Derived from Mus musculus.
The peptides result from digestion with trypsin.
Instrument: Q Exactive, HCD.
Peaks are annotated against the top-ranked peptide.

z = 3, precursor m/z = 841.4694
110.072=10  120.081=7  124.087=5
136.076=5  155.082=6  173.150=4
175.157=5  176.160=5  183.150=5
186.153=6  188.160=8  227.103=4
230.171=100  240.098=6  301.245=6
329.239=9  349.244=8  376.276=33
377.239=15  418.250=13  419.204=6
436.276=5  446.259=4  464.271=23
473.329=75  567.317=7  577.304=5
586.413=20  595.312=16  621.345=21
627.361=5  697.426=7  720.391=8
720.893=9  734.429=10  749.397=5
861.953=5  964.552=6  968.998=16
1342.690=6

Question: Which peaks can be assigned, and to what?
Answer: y1 = 376.276 | y2 = 473.329 | y3 = 586.413 | y14++ = 964.552 | b1 = 377.239 | b2 = 464.271 | b3 = 595.312 | b7++ = 627.361 | b9++ = 720.391 | b12++ = 861.953 | b14++ = 968.998 | b2-H2O = 446.259 | b3-H2O = 577.304 | a1 = 349.244 | a2 = 436.276 | a3 = 567.317 | internal-PG = 155.082 | internal-PE = 227.103 | immonium F = 120.081 | intact tag = 230.171 | b9++ iso1 = 720.893

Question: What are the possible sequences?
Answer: (+229.16)-FSMPGFK(+229.16)GEGPEVDIPK(+229.16)
Conf.: 99%
Other possibilities: -

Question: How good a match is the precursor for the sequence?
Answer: m/z (calc) = 841.4692; error = +0.2 ppm.

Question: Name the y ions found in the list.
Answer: y1, y2, y3 and y14.